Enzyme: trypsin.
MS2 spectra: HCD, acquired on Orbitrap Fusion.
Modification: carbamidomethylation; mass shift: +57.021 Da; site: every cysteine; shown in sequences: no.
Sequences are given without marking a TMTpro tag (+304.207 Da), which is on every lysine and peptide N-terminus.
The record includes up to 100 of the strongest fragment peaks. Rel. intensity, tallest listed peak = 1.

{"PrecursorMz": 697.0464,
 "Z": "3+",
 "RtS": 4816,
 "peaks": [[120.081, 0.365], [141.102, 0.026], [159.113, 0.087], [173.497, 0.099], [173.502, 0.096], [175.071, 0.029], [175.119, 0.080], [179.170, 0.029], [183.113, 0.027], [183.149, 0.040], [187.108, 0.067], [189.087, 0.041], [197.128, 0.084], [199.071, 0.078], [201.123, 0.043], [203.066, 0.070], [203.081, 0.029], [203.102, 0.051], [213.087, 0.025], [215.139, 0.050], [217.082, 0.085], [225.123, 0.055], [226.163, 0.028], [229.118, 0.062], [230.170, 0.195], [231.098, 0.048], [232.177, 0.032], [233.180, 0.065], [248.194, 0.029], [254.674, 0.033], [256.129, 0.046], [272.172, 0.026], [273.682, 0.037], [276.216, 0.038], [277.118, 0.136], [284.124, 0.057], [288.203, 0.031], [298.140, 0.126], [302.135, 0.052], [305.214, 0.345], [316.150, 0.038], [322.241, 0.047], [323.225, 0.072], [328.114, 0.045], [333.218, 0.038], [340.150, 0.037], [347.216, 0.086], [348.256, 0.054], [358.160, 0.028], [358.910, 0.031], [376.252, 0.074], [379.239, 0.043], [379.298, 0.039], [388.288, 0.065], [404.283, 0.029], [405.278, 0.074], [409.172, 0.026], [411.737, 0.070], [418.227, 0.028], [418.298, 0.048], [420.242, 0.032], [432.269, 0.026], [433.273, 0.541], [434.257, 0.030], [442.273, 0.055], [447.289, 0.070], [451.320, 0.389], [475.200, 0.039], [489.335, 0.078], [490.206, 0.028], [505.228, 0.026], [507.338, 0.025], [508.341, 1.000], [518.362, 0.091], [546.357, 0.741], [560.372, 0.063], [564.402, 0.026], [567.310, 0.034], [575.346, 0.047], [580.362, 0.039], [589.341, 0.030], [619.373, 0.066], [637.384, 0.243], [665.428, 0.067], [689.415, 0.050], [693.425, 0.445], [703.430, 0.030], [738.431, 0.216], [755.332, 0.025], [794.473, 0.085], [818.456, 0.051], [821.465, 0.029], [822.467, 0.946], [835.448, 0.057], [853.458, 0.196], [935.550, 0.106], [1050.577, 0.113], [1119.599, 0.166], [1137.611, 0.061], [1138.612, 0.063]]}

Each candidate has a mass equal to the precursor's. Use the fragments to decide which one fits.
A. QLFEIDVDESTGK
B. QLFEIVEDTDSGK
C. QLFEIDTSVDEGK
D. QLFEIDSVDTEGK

Candidate D. Tally of matched b and y ions: 10 for A, 9 for B, 11 for C and 14 for D.

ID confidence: 99%
Ions assigned: 120.08 (imm. F), 159.11 (internal SV-CO), 175.07 (internal DS-CO), 187.11 (internal SV), 189.09 (internal DT-CO), 199.07 (internal DT-H2O), 201.12 (internal ID-CO), 203.07 (internal DS), 203.10 (internal TE-CO), 213.09 (internal TE-H2O), 217.08 (internal DT), 226.16 (y1²⁺), 229.12 (internal ID), 231.10 (internal TE), 254.67 (y2²⁺), 277.12 (internal FE), 284.12 (internal DSV-H2O), 298.14 (internal IDS-H2O), 302.14 (internal DSV), 305.21 (cleaved tag), 316.15 (internal IDS), 340.15 (internal EID-H2O), 358.16 (internal EID), 405.28 (a1), 418.23 (y5-H2O²⁺), 433.27 (b1), 451.32 (y1), 505.23 (internal FEID), 508.34 (y2), 518.36 (a2), 546.36 (b2), 619.37 (y3-H2O), 637.38 (y3), 665.43 (a3), 693.43 (b3), 738.43 (y4), 794.47 (a4), 822.47 (b4), 835.45 (y5-H2O), 853.46 (y5), 935.55 (b5), 1050.58 (b6), 1119.60 (b7-H2O), 1137.61 (b7), 1138.61 (b7 iso1)